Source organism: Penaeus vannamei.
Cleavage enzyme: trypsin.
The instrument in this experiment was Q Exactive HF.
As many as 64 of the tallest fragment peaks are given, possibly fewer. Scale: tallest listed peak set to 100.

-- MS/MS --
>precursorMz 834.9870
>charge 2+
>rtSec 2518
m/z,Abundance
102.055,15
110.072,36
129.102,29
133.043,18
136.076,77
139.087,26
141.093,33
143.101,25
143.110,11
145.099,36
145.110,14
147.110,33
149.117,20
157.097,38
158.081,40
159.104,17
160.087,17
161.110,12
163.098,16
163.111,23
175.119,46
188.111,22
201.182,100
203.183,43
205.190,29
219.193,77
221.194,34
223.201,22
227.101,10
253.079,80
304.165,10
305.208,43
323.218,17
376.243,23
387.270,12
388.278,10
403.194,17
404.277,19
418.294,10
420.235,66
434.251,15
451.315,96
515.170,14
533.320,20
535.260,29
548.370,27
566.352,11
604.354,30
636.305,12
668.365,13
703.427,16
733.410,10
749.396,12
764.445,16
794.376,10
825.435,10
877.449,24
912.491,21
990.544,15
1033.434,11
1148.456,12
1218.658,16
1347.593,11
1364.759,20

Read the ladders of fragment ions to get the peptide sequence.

Precursor record: m/z 834.9870 | charge 2+ | neutral mass 1667.959 Da.

b series | from N-terminus | start H+ (1.007):
b1 420.235: +419.228 = D with the terminal +304.21
b2 535.260: +115.025 = D
b3 636.305: +101.045 = T
b4 749.396: +113.091 = L/I
b5 877.449: +128.053 = Q
b6 990.544: +113.095 = L/I
b8 1218.658: +228.114 = a gap that may be D + L/I, or E + V (this step gives no order)
Remaining mass between the last b ion and MH+ - H2O: 432.30 = K(+304.21)

From these steps alone: [iTRAQ8plex]-DDTLQL[gap 228.114]K[iTRAQ8plex]. Any L could be I.

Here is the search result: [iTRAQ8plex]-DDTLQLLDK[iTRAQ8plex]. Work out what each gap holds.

Gap 228.114 -> LD (228.111)
Total: 1667.956 Da calculated, 1667.959 Da from the precursor.

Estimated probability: 99%
Matched peaks:
305.21: tag ion
420.24: b1
451.32: y1
535.26: b2
566.35: y2
636.31: b3
749.40: b4
877.45: b5
990.54: b6
1218.66: b8